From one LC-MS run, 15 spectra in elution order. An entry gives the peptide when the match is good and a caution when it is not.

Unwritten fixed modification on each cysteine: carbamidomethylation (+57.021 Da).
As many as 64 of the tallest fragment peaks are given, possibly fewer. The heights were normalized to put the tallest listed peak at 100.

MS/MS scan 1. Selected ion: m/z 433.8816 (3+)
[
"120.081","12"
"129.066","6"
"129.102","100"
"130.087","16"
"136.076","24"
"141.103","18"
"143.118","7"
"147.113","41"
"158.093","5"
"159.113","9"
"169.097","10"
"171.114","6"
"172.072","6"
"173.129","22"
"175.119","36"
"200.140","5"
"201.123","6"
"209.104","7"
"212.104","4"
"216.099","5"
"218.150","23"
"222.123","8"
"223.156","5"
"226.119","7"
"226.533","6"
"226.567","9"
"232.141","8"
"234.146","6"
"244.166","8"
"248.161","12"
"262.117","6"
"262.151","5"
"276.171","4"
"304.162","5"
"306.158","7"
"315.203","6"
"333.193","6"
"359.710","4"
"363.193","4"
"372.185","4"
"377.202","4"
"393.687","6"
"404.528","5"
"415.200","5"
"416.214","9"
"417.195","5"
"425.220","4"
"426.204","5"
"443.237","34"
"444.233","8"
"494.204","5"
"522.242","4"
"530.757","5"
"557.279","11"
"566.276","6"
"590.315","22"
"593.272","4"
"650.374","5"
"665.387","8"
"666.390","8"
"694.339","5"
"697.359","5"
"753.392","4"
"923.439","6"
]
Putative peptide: unknown
Observed mass: 1298.623 Da

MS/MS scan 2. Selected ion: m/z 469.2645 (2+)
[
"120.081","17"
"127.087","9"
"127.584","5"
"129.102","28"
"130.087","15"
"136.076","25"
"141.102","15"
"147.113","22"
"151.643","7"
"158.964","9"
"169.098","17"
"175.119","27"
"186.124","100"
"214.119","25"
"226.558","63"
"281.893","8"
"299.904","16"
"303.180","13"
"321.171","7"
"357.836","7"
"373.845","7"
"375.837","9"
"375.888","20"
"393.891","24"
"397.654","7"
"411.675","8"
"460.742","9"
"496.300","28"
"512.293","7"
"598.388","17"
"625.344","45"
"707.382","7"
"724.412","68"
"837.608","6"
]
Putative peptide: NVVEAHLR
Estimated confidence: 80%
Observed mass: 936.514 Da
Identified fragments:
ion	m/z
y1	175.12
a2	186.12
b2	214.12
y4	496.30
y5	625.34
y6-NH3	707.38
y6	724.41

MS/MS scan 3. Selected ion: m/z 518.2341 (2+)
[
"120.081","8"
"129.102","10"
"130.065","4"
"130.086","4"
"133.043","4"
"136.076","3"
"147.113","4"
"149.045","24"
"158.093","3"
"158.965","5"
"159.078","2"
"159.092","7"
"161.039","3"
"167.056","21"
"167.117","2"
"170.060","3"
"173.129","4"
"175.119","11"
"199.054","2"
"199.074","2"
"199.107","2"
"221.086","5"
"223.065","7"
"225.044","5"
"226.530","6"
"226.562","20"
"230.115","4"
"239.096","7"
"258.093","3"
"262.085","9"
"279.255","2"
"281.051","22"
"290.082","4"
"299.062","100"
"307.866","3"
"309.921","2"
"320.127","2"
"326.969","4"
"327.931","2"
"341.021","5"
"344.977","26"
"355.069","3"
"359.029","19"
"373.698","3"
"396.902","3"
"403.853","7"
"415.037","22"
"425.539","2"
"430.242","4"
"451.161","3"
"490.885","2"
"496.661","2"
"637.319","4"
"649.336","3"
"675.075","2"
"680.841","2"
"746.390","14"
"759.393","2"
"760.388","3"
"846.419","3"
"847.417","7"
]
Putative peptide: unassigned
Observed mass: 1034.454 Da

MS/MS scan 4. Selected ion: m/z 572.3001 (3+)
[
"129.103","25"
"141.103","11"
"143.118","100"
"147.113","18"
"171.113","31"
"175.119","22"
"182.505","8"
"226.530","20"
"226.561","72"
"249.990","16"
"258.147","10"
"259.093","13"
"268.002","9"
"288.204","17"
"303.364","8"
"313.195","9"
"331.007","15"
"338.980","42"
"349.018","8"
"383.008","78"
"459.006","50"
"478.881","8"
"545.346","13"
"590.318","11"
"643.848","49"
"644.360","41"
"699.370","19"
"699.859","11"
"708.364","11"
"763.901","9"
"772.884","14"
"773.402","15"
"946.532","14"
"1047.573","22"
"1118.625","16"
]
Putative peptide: IGSVELEDVEDIIQR
Estimated confidence: 75%
Observed mass: 1713.878 Da
Identified fragments:
ion	m/z
a2	143.12
b2	171.11
y1	175.12
b3	258.15
y5	644.36
y13-H2O 2+	763.90
y13 2+	772.88
y6	773.40

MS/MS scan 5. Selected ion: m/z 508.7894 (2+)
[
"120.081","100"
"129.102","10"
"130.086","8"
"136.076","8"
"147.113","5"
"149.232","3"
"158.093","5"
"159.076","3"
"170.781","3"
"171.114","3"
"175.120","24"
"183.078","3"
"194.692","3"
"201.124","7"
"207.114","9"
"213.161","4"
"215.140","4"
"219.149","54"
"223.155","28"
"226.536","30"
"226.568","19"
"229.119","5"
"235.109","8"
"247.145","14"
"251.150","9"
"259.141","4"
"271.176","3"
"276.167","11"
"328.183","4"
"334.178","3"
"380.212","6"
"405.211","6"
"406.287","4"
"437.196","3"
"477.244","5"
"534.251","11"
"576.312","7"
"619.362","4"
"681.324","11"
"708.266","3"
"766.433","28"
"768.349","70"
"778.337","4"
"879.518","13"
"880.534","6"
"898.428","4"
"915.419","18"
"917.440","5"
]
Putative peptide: HIFMTVLR
Estimated confidence: 80%
Observed mass: 1015.564 Da
Identified fragments:
ion	m/z
imm(F)	120.08
y1-NH3	158.09
y1	175.12
a2	223.16
b2	251.15
y2-NH3	271.18
b3-H2O	380.21
y5	619.36
y6	766.43
y7	879.52
Probably co-isolated: VFSFEETR [z=2] - b2 247.15, y2 276.17, b3 334.18, y3 405.21, y4 534.25, y5 681.32, y7 915.42

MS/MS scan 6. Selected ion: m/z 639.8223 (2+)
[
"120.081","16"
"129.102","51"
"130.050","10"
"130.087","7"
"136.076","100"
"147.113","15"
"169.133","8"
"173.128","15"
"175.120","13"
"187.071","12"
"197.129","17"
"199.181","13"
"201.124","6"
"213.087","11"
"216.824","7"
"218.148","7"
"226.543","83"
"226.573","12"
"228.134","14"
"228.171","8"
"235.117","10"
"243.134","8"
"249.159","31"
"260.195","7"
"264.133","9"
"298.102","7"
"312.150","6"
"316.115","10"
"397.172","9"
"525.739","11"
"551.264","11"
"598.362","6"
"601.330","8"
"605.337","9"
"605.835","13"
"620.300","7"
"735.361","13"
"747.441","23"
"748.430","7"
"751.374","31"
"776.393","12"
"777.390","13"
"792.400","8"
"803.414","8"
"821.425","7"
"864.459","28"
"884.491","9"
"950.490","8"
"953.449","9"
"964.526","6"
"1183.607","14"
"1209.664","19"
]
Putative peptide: EGEVLLSGSMTR
Estimated confidence: 90%
Modifications: none; Chemical formula: C52H91N15O20S; Precursor mass error: +1.2 ppm; Explained intensity: 15%; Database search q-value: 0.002; Observed mass: 1277.630 Da; Order not fixed by the main ion series: E1-G2, L6-S7, G8-T11
Identified fragments:
ion	m/z
y1	175.12
b2	187.07
b3-H2O	298.10
b3	316.12
b4-H2O	397.17
y5	551.26
y7	751.37
y8	864.46

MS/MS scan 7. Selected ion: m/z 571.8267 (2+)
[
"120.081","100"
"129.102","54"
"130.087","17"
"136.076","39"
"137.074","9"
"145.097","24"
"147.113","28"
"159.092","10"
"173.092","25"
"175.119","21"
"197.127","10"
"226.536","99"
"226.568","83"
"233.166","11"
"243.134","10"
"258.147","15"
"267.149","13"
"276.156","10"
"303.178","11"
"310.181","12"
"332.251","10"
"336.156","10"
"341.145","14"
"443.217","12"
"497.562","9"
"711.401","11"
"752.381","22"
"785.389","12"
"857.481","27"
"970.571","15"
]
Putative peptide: TAIFSTLVYK
Estimated confidence: 80%
Observed mass: 1141.639 Da
Identified fragments:
ion	m/z
imm(F)	120.08
y1-H2O	129.10
y1-NH3	130.09
imm(Y)	136.08
a2	145.10
y1	147.11
b2	173.09
y2	310.18
int. FST	336.16
y7	857.48
y8	970.57

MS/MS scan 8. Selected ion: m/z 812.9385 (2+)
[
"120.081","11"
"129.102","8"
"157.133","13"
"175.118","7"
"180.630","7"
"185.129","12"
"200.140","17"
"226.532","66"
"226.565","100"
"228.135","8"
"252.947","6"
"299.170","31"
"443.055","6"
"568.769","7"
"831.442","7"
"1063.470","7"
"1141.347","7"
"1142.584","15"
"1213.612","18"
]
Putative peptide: LANIAGTNFLTYQAK
Estimated confidence: 90%
Modifications: none; Chemical formula: C74H117N19O22; Precursor mass error: +0.2 ppm; Explained intensity: 35%; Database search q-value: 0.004; Observed mass: 1623.862 Da; Order not fixed by the main ion series: L1-A2, G6-K15
Identified fragments:
ion	m/z
imm(F)	120.08
y1-H2O	129.10
a2	157.13
b2	185.13
y2-H2O	200.14
b3	299.17
y10	1142.58
y11	1213.61

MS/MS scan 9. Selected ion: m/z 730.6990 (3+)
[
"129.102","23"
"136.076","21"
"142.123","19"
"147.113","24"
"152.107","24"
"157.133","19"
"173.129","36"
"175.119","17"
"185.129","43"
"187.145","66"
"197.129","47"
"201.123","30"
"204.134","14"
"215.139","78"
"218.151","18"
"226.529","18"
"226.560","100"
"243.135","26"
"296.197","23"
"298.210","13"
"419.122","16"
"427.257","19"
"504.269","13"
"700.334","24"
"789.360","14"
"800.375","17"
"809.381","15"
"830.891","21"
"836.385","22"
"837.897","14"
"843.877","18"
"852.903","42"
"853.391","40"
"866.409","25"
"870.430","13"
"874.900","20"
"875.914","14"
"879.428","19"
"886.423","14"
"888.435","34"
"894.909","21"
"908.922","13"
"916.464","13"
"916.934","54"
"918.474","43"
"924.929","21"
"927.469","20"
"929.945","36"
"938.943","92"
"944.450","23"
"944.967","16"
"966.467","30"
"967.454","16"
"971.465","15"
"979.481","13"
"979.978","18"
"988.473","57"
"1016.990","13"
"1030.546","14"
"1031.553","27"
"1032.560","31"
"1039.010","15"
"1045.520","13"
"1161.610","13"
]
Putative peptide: unassigned
Observed mass: 2189.075 Da

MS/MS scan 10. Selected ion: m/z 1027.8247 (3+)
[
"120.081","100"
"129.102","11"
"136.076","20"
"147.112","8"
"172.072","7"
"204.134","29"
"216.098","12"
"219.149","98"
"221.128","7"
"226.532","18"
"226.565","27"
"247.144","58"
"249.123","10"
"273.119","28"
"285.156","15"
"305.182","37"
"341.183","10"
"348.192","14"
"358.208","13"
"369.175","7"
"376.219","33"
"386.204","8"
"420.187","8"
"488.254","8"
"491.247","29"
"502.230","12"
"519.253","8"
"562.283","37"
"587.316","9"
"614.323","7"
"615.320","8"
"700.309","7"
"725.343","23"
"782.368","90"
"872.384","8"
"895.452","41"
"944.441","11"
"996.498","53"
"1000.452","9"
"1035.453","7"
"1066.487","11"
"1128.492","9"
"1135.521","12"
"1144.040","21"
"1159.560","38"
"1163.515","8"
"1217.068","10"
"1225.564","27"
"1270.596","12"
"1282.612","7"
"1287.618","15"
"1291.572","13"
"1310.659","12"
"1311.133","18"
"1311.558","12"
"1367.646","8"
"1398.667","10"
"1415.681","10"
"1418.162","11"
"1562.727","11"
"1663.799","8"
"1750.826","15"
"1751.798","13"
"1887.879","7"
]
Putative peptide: none found
Observed mass: 3080.452 Da

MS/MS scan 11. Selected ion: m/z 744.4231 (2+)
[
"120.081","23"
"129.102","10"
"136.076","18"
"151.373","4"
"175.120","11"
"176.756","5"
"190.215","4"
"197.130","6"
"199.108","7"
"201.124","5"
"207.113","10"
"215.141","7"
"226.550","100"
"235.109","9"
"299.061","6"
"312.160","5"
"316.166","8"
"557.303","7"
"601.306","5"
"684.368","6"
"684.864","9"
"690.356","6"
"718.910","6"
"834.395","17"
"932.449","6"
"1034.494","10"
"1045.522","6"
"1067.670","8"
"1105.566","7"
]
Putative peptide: unassigned
Observed mass: 1486.832 Da

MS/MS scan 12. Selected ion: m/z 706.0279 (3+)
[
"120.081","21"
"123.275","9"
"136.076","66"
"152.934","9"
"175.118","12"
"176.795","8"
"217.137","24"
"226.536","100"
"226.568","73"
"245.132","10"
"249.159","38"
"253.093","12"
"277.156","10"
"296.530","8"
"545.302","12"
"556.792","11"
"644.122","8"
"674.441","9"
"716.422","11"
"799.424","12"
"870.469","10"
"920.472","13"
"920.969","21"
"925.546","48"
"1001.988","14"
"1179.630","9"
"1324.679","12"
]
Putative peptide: IYTEDAVFHDPIGIAEGLR
Estimated confidence: 90%
Modifications: none; Chemical formula: C96H146N24O30; Precursor mass error: -0.8 ppm; Explained intensity: 47%; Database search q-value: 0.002; Observed mass: 2115.062 Da; Order not fixed by the main ion series: T3-V7, F8-D10, P11-I14, A15-L18
Identified fragments:
ion	m/z
imm(F)	120.08
imm(Y)	136.08
y1	175.12
a2	249.16
int. HD	253.09
b2	277.16
y5	545.30
y17 2+	920.47
y17 2+ isotope	920.97
y9	925.55
y18 2+	1001.99
y12	1324.68

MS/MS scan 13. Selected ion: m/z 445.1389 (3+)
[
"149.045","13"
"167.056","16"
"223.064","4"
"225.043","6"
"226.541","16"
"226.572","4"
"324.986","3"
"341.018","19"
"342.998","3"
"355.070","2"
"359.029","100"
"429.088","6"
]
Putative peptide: not identified
Observed mass: 1332.395 Da

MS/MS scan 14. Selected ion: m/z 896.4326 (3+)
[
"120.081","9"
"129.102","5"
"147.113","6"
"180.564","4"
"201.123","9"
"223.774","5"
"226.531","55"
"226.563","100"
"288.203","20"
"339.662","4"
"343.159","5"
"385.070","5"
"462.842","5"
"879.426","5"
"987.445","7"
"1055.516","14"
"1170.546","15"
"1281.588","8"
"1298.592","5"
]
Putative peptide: EVDTEDKVAFAALQDGTFEAFDLR
Estimated confidence: 60%
Observed mass: 2686.276 Da
Identified fragments:
ion	m/z
imm(F)	120.08
a2	201.12
y2	288.20
y7-H2O	879.43
b9	987.45
y9	1055.52
y10	1170.55
y11-NH3	1281.59
y11	1298.59

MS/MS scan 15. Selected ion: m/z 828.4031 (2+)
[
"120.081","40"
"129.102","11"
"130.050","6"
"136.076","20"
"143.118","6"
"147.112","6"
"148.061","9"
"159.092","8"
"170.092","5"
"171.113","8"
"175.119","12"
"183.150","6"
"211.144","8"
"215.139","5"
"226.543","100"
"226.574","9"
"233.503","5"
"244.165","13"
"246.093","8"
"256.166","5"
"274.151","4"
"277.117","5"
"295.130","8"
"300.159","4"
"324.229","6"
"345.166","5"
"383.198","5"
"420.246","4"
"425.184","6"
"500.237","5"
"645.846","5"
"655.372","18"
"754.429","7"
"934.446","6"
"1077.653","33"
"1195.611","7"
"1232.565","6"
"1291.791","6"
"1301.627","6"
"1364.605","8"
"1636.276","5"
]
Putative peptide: unknown
Observed mass: 1654.792 Da

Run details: Species of origin: Fomitopsis pinicola. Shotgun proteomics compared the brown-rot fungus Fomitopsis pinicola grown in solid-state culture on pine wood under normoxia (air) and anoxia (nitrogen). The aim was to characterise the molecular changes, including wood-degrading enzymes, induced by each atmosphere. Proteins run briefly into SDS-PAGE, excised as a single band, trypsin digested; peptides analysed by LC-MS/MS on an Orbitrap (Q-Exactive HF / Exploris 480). Digestion of the proteins employed trypsin. The instrument in this experiment was Orbitrap Exploris 480.